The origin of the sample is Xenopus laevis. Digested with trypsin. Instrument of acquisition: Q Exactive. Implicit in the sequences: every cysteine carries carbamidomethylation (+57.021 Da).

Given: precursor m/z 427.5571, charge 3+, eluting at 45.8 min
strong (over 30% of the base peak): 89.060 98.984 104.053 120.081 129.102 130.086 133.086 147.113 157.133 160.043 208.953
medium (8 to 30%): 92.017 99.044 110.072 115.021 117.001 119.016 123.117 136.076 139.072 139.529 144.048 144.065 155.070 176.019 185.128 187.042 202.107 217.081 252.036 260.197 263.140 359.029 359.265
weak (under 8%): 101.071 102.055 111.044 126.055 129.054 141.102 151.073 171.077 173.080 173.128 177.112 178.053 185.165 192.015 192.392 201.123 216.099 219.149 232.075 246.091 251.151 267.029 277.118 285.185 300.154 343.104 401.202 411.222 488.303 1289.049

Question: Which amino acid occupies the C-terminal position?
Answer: Lysine [K].

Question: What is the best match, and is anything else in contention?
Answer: ALDTMNFEVIK
Est. probability: 0.99
Lower-ranked matches: nothing close

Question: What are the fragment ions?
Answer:
102.055	Imm-E
104.053	Imm-M
120.081	Imm-F
129.102	y1-H2O
130.086	y1-NH3
147.113	y1
157.133	a2
185.128	b2
260.197	y2
300.154	b3
359.265	y3
401.202	b4
488.303	y4

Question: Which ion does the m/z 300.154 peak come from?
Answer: Ion b3 is the peak at m/z 300.154: the first 3 residues (ALD), charge 1+.

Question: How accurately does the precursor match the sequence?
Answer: Referenced to the computed m/z of 427.5567, the error is +1.0 ppm.